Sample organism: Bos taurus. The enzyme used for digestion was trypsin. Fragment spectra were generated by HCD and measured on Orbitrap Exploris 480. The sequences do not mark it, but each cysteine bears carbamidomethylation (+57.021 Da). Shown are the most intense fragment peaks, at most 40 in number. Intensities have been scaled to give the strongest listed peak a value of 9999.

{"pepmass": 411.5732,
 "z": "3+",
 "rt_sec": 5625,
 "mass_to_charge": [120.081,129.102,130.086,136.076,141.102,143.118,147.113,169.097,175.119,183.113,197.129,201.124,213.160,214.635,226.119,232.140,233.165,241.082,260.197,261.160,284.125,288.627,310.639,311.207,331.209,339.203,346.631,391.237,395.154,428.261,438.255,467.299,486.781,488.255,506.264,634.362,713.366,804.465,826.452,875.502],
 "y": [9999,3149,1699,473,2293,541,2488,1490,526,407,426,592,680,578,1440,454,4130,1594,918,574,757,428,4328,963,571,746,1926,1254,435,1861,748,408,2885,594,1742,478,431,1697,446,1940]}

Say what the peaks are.
147.113 y1, 260.197 y2, 391.237 y3, 506.264 y4, 634.362 y5, 804.465 y7, 875.502 y8, 438.255 y8^2, 486.781 y9^2, 261.160 b2, 129.102 y1-H2O, 130.086 y1-NH3, 488.255 y4-H2O, 233.165 a2, 141.102 internal PA-CO, 169.097 internal PA, 226.119 internal PAG, 339.203 internal PAGL, 467.299 internal PAGLK, 120.081 immonium F

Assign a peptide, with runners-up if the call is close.
LFPAGLKDMLK 99%

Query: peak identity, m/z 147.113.
The peak at m/z 147.113 comes from y1, that is, the last residue (K), charge 1+.

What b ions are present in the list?
b2.